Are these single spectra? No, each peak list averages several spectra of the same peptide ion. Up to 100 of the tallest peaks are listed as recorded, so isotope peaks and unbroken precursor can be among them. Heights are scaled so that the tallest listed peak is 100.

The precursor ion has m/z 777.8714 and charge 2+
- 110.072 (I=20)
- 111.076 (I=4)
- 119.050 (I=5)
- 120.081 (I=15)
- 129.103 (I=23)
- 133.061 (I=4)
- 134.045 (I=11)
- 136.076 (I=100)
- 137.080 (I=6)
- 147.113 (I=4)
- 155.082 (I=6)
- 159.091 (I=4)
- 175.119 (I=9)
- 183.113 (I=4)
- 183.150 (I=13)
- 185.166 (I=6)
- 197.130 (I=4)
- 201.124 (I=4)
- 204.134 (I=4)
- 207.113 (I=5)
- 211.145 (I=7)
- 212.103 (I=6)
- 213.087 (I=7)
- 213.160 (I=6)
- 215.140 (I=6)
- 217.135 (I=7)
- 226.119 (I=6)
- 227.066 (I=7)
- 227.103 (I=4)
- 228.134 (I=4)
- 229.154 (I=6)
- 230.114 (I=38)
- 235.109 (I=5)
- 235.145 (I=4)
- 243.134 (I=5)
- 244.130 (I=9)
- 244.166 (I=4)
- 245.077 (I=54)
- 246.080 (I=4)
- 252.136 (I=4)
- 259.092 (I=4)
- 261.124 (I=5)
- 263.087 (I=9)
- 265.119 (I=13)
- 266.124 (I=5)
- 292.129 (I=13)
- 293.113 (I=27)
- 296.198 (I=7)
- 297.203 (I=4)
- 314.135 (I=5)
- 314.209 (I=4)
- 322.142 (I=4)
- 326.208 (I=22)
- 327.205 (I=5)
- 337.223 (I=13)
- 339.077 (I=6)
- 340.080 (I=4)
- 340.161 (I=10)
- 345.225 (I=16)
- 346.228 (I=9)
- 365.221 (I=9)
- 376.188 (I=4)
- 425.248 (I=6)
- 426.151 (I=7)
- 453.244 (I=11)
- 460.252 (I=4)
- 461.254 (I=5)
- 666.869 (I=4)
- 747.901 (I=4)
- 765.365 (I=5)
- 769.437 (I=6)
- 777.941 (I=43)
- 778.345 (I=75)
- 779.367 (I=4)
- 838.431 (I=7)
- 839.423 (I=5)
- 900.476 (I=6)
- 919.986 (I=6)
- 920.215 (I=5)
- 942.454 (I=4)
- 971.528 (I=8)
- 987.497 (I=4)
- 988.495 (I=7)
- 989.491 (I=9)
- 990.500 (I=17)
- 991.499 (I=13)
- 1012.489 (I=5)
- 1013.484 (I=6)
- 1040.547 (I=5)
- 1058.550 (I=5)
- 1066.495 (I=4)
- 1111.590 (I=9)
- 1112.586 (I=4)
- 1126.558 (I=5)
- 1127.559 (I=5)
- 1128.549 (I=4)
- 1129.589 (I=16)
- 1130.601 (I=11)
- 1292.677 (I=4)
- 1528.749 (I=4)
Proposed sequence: VKGLIEEMASAYED, near certain, 99%
Share of listed intensity explained: 32% | Backbone bonds with an ion: 7 of 13 | Source protein: Trigger factor (tig, P0A850) | Position in protein: 367-380 | Organism: Escherichia coli | Residues the ladder does not order: V1-E7
Ions assigned: Imm-Y = 136.076; y2-H2O = 245.077; internal ASA = 230.114; b11 = 1129.589; y1 = 134.045; b11 M+1 = 1130.601; y2 = 263.087; b11-H2O = 1111.590; b9 = 971.528; b2-NH3 = 211.145; y3 = 426.151; b7 = 769.437; Imm-Y M+1 = 137.080; b8 = 900.476; internal ASA-H2O = 212.103; b10 = 1058.550; b10-H2O = 1040.547; b12 = 1292.677; b11-H2O M+1 = 1112.586; y2-H2O M+1 = 246.080; internal SAY = 322.142

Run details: Source organism: Escherichia coli. Fragmentation by HCD.